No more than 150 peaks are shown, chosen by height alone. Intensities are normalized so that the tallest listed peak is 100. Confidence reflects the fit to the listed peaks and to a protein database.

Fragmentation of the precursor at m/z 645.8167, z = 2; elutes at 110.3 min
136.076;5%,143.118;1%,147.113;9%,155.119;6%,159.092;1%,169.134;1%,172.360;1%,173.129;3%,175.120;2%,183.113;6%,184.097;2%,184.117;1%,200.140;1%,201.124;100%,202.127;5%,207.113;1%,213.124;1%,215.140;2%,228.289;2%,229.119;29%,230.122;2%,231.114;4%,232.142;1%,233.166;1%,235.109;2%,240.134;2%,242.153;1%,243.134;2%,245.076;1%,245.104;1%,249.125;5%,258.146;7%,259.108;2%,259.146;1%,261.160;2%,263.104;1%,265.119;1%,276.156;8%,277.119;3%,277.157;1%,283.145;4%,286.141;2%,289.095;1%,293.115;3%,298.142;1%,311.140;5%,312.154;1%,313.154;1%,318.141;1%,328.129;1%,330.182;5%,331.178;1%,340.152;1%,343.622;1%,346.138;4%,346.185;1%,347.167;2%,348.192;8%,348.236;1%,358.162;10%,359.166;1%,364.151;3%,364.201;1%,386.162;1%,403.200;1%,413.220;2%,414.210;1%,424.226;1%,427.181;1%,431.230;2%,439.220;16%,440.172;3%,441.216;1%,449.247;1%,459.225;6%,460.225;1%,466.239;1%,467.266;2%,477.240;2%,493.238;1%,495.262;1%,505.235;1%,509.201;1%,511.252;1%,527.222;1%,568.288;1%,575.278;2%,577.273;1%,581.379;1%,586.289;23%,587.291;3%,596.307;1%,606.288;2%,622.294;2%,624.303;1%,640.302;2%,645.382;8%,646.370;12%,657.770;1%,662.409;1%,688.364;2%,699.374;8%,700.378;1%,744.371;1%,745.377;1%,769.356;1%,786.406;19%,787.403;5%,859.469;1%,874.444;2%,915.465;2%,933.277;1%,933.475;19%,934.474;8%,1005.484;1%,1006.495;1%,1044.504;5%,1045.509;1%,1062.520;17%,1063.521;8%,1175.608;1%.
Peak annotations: 136.076 imm(Y) | 147.113 y1 | 201.124 a2 | 202.127 a2 isotope | 207.113 int(FS-CO) | 215.140 int(LE-CO) | 229.119 b2 | 230.122 b2 isotope | 233.166 int(IF-CO) | 235.109 int(FS) | 243.134 int(LE) | 249.125 int(EF-CO) | 258.146 y2-H2O | 259.108 int(EF-H2O) | 261.160 int(IF) | 265.119 int(YE-CO) | 276.156 y2 | 277.119 int(EF) | 277.157 y2 isotope | 283.145 int(FY-CO) | 293.115 int(YE) | 311.140 int(FY) | 330.182 int(FSI-H2O) | 340.152 b3-H2O | 346.138 int(EFS-H2O) | 348.192 int(FSI) | 358.162 b3 | 359.166 b3 isotope | 364.151 int(EFS) | 424.226 int(IFY) | 439.220 y3 | 477.240 a4 | 495.262 int(FSIF) | 505.235 b4 | 586.289 y4 | 587.291 y4 isotope | 699.374 y5 | 700.378 y5 isotope | 786.406 y6 | 787.403 y6 isotope | 915.465 y7-H2O | 933.475 y7 | 934.474 y7 isotope | 1044.504 y8-H2O | 1045.509 y8-H2O isotope | 1062.520 y8 | 1063.521 y8 isotope | 1175.608 y9
Putative peptide: N(+0.98)LEFSIFYEK
Assignment confidence: secure
PTMs: deamidation on N1; Molecular formula: C62H87N11O19; Matched intensity: 76%; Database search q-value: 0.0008; Residues whose order the peaks leave open: none

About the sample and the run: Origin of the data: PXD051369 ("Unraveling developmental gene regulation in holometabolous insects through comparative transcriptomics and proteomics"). Source species: Bombyx mori. The sample: material: whole animal; time: pupa, day 3 post-pupation; stage: pupa. The proteins had been digested by trypsin. The fragmentation method was HCD, and the measurements were made on Orbitrap Exploris 480.